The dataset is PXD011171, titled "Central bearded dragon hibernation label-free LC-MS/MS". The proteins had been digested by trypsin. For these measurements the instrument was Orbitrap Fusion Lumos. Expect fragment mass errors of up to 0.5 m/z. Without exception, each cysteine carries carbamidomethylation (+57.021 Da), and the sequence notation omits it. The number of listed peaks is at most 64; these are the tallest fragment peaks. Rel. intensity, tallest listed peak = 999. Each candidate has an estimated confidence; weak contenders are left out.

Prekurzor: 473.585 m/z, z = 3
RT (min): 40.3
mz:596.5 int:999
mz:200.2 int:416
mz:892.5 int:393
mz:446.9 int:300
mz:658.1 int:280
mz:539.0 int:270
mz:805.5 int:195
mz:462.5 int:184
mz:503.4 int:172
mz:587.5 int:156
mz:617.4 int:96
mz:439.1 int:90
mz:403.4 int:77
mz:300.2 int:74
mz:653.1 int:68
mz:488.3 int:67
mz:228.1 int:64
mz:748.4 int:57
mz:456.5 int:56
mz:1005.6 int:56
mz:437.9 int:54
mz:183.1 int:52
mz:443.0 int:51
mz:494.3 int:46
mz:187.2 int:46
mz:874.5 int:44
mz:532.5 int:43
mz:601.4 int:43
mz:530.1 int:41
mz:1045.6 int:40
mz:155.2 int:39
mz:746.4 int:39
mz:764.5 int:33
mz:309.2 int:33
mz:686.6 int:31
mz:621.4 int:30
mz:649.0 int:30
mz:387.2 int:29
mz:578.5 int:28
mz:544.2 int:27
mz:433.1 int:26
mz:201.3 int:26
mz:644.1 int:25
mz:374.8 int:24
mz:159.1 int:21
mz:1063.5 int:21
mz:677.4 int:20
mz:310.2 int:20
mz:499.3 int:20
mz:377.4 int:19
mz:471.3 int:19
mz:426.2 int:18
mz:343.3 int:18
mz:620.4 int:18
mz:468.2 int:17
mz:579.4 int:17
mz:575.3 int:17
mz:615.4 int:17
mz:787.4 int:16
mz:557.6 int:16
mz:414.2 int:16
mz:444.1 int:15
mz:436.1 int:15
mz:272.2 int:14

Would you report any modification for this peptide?
No, none to report.

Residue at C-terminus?
Lysine, K.

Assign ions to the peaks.
y4 at 488.3; y5 at 617.4; y5^2 at 309.2; y6 at 748.4; y6^2 at 374.8; y7 at 805.5; y7^2 at 403.4; y8 at 892.5; y8^2 at 446.9; y9 at 1005.6; y9^2 at 503.4; y10^2 at 539.0; y11^2 at 596.5; y12^2 at 653.1; b2 at 228.1; b4 at 414.2; y8-H2O at 874.5; y11-H2O^2 at 587.5; a2 at 200.2

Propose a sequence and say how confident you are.
NIDALSGMEGRKK, 99%

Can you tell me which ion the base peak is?
m/z: 596.5 | Ion: y11^2 | Description: the last 11 residues (DALSGMEGRKK), charge 2+

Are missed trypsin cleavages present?
2, located after R11 and K12.